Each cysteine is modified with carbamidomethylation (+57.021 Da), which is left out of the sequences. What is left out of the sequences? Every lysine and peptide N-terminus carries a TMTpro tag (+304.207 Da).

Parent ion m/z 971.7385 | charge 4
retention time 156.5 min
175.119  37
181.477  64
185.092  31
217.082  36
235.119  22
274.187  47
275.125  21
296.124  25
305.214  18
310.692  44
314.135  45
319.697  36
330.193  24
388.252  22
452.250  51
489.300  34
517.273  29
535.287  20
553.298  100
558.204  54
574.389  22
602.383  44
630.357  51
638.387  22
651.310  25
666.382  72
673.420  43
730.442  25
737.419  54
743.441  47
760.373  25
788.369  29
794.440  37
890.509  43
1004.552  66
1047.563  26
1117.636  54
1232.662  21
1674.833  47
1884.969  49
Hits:
1) M(ox)TIAGTTDTPTDVTHHPIPSEEDINFILNEVR (0.99)
Elemental formula: C162[13C]7H268N42[15N]2O58S
Mass error: -0.6 ppm
Matched intensity: 83%
Backbone bonds with an ion: 16 of 31
Measured neutral mass: 3882.925 Da
Residues whose order the peaks leave open: T6-H16, P17-I18, P19-E22, N29-E30
Peak labels: y(1) = 175.119, internal PS = 185.092, internal TD = 217.082, internal HP = 235.119, y(2) = 274.187, internal HH = 275.125, internal DTP-H2O = 296.124, whole tag = 305.214, internal DTP = 314.135, b(1) = 452.250, b(2)-CH4SO = 489.300, y(4) = 517.273, b(2)-H2O = 535.287, b(2) = 553.298, internal PSEED = 558.204, b(3)-CH4SO = 602.383, y(5) = 630.357, a(3) = 638.387, internal PTDVTH = 651.310, b(3) = 666.382, b(4)-CH4SO = 673.420, b(5)-CH4SO = 730.442, b(4) = 737.419, y(6) = 743.441, b(5) = 794.440, y(7) = 890.509, y(8) = 1004.552, b(8)-CH4SO = 1047.563, y(9) = 1117.636, y(10) = 1232.662, y(14) = 1674.833, y(16) = 1884.969

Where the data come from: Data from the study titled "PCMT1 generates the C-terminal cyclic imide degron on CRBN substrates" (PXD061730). Organisms in this study: Homo sapiens and Mus musculus. The sample: run type: fraction series; material: hippocampus; tmt channels: wild type and Crbn knockout mice (4 each); fraction: 7. Digestion protease: trypsin. The instrument was Orbitrap Eclipse, and the fragmentation method was HCD.